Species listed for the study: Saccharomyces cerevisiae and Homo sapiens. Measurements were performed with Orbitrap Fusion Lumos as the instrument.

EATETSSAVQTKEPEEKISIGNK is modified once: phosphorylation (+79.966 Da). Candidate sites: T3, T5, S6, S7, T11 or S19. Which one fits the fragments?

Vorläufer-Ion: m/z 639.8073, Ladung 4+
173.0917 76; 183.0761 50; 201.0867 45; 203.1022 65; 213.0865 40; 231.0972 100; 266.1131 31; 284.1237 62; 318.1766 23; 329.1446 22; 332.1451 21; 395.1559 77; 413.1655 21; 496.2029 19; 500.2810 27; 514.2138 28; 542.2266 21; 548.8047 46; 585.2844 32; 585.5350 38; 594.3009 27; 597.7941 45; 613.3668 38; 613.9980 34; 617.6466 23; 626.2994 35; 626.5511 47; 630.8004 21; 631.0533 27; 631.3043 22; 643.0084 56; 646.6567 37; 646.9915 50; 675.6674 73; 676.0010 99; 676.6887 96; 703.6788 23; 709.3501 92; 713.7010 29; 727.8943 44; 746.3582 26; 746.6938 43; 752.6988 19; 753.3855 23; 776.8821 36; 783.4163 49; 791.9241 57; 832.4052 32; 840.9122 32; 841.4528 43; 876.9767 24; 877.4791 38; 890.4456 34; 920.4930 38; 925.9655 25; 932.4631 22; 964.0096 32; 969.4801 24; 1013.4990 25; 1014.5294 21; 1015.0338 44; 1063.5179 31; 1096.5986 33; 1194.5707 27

The position is S19, as in EATETSSAVQTKEPEEKIS(+79.97)IGNK. Placement on S19 fits y10 2+ at 597.7941 and y10 at 1194.5707; placement on T11 does not. Placement on S19 fits y10 2+ at 597.7941, y13 2+ at 776.8821 and y15 2+ at 890.4456; placement on S7 does not. Modification at S19 explains y10 2+ at 597.7941, y17 3+ at 646.6567 and y13 2+ at 776.8821; modification at S6 does not.

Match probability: 99%
Assigned peaks:
a2 173.0917
b2-H2O 183.0761
b2 201.0867
int. TE-CO 203.1022
int. TE-H2O 213.0865
int. TE 231.0972
b3-H2O 284.1237
y3 318.1766
int. TET 332.1451
b4-H2O 413.1655
y5-H3PO4 500.2810
b5-H2O 514.2138
y10-H3PO4 2+ 548.8047
y10 2+ 597.7941
y6-H3PO4 613.3668
y16 3+ 617.6466
y17 3+ 646.6567
y17 3+ isotope 646.9915
y18 3+ 675.6674
y18 3+ isotope 676.0010
y13-H3PO4 2+ 727.8943
y13 2+ 776.8821
y14-H3PO4 2+ 791.9241
y14-NH3 2+ 832.4052
y14 2+ 840.9122
y15-H3PO4 2+ 841.4528
y16-H3PO4 2+ 876.9767
y16-H3PO4 2+ isotope 877.4791
y15 2+ 890.4456
y17-H3PO4 2+ 920.4930
y16 2+ 925.9655
y18-H3PO4 2+ 964.0096
y17 2+ 969.4801
y10-H3PO4 1096.5986
y10 1194.5707